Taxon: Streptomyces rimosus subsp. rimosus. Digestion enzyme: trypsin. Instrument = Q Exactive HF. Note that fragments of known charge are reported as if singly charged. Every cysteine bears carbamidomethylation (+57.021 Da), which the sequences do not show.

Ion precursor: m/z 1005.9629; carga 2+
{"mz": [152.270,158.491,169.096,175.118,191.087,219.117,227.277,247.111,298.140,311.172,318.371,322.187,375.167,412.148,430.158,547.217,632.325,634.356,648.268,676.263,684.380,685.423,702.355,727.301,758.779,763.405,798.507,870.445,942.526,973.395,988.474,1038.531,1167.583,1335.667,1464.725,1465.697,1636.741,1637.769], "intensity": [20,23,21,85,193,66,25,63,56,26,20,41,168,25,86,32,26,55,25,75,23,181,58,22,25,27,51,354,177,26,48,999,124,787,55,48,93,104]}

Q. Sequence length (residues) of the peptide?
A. It contains 19 residues.

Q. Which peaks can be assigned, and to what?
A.
y1+: 175.12
y6+: 702.36
y8+: 870.45
y10+: 1038.53
y11+: 1167.58
y13+: 1335.67
y14+: 1464.73
b2+: 247.11
b3+: 375.17
b5+: 547.22
b6+: 676.26
b9+: 973.40
b16+: 1636.74
b3-CH4SO+: 311.17
a2+: 219.12
a6+: 648.27
int(PA): 169.10
int(EPA): 298.14
int(QGDE): 430.16

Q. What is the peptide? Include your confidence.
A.
* M[Oxidation]VQGDEPAEPAPAAQQAER: very strong

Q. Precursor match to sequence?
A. Expected m/z 1005.9629; deviation 0.0 ppm.

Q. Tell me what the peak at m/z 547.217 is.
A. The peak at m/z 547.217 is the ion b5+, which here means the first 5 residues (MVQGD), charge 1+.

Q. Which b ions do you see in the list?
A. b2, b3, b5, b6, b9 and b16.

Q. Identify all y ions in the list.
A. y1, y6, y8, y10, y11, y13 and y14.